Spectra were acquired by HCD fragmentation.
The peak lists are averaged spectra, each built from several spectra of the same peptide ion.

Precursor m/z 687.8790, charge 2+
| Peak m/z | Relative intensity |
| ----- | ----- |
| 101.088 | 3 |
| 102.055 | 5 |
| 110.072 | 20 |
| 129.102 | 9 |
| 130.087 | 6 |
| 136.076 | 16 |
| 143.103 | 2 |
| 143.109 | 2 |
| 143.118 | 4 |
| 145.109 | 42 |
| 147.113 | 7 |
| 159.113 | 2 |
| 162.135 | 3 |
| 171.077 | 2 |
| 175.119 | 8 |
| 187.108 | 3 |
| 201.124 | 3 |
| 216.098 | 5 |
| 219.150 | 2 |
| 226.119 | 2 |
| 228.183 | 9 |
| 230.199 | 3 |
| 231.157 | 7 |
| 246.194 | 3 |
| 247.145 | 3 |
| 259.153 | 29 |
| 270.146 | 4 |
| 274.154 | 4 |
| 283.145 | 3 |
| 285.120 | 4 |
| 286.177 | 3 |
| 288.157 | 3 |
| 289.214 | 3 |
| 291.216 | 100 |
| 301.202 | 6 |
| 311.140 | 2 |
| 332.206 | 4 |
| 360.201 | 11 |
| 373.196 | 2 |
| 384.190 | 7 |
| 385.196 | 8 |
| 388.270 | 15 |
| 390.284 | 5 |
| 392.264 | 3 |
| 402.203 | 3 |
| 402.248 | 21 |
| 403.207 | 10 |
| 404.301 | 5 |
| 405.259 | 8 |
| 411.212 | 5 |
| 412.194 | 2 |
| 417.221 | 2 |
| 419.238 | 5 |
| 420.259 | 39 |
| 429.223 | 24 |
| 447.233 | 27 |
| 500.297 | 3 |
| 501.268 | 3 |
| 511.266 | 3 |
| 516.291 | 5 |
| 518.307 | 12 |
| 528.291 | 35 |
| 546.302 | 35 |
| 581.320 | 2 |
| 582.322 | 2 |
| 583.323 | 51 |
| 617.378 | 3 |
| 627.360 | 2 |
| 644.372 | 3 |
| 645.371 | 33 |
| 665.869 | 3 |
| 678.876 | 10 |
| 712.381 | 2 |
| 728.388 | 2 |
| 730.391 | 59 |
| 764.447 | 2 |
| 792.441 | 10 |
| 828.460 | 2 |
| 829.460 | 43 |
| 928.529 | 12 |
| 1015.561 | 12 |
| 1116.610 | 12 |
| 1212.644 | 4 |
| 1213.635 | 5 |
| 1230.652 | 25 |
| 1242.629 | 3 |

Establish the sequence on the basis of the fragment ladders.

From precursor m/z 687.8790 and charge 2+, the neutral mass comes to 1373.743 Da.

y ions read from the C-terminal end; the starting point is water plus a proton (19.018):
y1 291.216: +272.198 = K(+144.10)
y2 420.259: +129.043 = E
y3 583.323: +163.064 = Y
y4 730.391: +147.068 = F
y5 829.460: +99.069 = V
y6 928.529: +99.069 = V
y7 1015.561: +87.032 = S
y8 1116.610: +101.049 = T
Whole peptide (MH+) minus the last y ion: 258.14 = N with the terminal +144.10

b series, N-terminal end first, starting from the mass of a proton (1.007):
b1 259.153: +258.146 = N with the terminal +144.10
b2 360.201: +101.048 = T
b3 447.233: +87.032 = S
b4 546.302: +99.069 = V
b5 645.371: +99.069 = V
b6 792.441: +147.070 = F
Delta mass, final b ion to full peptide (MH+ minus water): 564.30 = a gap of unknown composition

The peptide assignment is (itraq4)-NTSVVFYEK(itraq4), for which the calculated mass is 1373.743 Da.

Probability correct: 99%
What each peak is: immonium E = 102.055 | immonium Y = 136.076 | intact tag = 145.109 | int(SV-CO) = 159.113 | int(SV) = 187.108 | int(VF-CO) = 219.150 | a1 = 231.157 | int(VF) = 247.145 | b1 = 259.153 | int(TSV-H2O) = 270.146 | int(FY-CO) = 283.145 | int(SVV) = 286.177 | int(TSV) = 288.157 | y1 = 291.216 | int(FY) = 311.140 | a2 = 332.206 | b2 = 360.201 | y2-H2O = 402.248 | a3 = 419.238 | y2 = 420.259 | b3-H2O = 429.223 | b3 = 447.233 | a4 = 518.307 | b4-H2O = 528.291 | b4 = 546.302 | y3 = 583.323 | a5 = 617.378 | b5-H2O = 627.360 | b5 = 645.371 | prec-H2O^2 = 678.876 | y4-H2O = 712.381 | y4 = 730.391 | a6 = 764.447 | b6 = 792.441 | y5 = 829.460 | y6 = 928.529 | y7 = 1015.561 | y8 = 1116.610